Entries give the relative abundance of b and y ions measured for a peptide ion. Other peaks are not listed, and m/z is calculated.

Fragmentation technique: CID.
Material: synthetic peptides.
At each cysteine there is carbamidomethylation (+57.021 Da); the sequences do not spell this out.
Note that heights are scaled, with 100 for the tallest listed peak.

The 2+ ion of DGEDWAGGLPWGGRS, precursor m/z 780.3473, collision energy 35
262.151  0.4 [y2];
302.098  2.2 [b3];
319.172  1.7 [y3];
376.194  11.2 [y4];
415.219  0.8 [y8^2];
417.125  2.8 [b4];
479.249  0.9 [y10^2];
562.273  8.2 [y5];
572.288  2.1 [y11^2];
603.205  6.7 [b5];
659.326  100.0 [y6];
674.242  15.9 [b6];
694.323  1.3 [y13^2];
722.834  2.8 [y14^2];
727.826  17.4 [b14^2];
731.263  5.8 [b7];
772.410  4.5 [y7];
788.285  1.4 [b8];
829.432  8.8 [y8];
886.453  32.7 [y9];
901.369  48.0 [b9];
957.490  22.4 [y10];
998.421  1.8 [b10];
1143.569  4.5 [y11];
1184.501  7.3 [b11];
1241.522  2.3 [b12];
1258.596  2.3 [y12];
1298.544  0.5 [b13];
1387.639  0.1 [y13];
1454.645  0.1 [b14]

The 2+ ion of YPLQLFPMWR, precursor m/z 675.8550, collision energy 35
261.123  10.7 [b2];
361.198  3.7 [y2];
368.684  0.6 [y5^2];
374.207  8.8 [b3];
425.226  1.0 [y6^2];
489.255  2.1 [y7^2];
492.239  4.1 [y3];
502.266  20.3 [b4];
545.797  4.4 [y8^2];
589.292  99.1 [y4];
594.323  55.2 [y9^2];
615.350  23.3 [b5];
736.360  100.0 [y5];
762.419  27.2 [b6];
849.444  86.4 [y6];
859.471  1.3 [b7];
977.503  58.9 [y7];
990.512  3.4 [b8];
1090.587  36.3 [y8];
1176.591  4.5 [b9];
1187.639  1.7 [y9]

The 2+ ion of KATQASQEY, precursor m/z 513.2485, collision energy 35
182.081  40.4 [y1];
200.139  3.7 [b2];
215.126  0.2 [b4^2];
294.161  3.7 [b6^2];
301.187  6.7 [b3];
311.124  13.9 [y2];
358.190  1.6 [b7^2];
422.712  36.1 [b8^2];
429.246  18.3 [b4];
439.182  15.0 [y3];
500.283  37.4 [b5];
526.214  16.7 [y4];
587.315  19.0 [b6];
597.251  15.8 [y5];
715.373  45.5 [b7];
725.310  7.2 [y6];
826.358  6.0 [y7];
844.416  100.0 [b8];
897.395  0.9 [y8]

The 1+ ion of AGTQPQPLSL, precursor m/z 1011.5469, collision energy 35
332.218  0.4 [y3];
358.172  1.7 [b4];
429.271  35.4 [y4];
455.225  1.5 [b5];
557.329  0.9 [y5];
583.283  34.0 [b6];
654.382  100.0 [y6];
680.336  0.9 [b7];
782.441  2.7 [y7];
793.420  21.9 [b8];
880.452  24.7 [b9];
883.488  2.1 [y8];
940.510  0.9 [y9]

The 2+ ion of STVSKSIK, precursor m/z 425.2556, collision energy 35
147.113  15.1 [y1];
189.087  28.6 [b2];
238.166  0.2 [y4^2];
252.145  1.2 [b5^2];
260.197  3.6 [y2];
281.682  2.1 [y5^2];
288.155  2.8 [b3];
331.216  52.2 [y6^2];
347.229  13.9 [y3];
375.187  7.7 [b4];
381.740  32.8 [y7^2];
475.324  12.1 [y4];
503.282  7.0 [b5];
562.356  70.1 [y5];
590.314  3.4 [b6];
661.424  100.0 [y6];
703.398  16.4 [b7];
762.472  1.7 [y7]

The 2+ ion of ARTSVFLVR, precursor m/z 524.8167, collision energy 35
175.119  46.3 [y1];
228.146  17.0 [b2];
258.150  2.0 [b5^2];
274.187  8.0 [y2];
317.208  0.3 [y5^2];
329.193  4.0 [b3];
331.685  1.9 [b6^2];
387.271  15.1 [y3];
388.227  8.5 [b7^2];
411.248  4.8 [y7^2];
416.225  6.0 [b4];
437.761  3.8 [b8^2];
489.298  25.0 [y8^2];
534.340  40.3 [y4];
633.408  22.1 [y5];
662.362  39.7 [b6];
720.440  42.3 [y6];
775.446  75.3 [b7];
821.488  100.0 [y7];
874.515  77.2 [b8]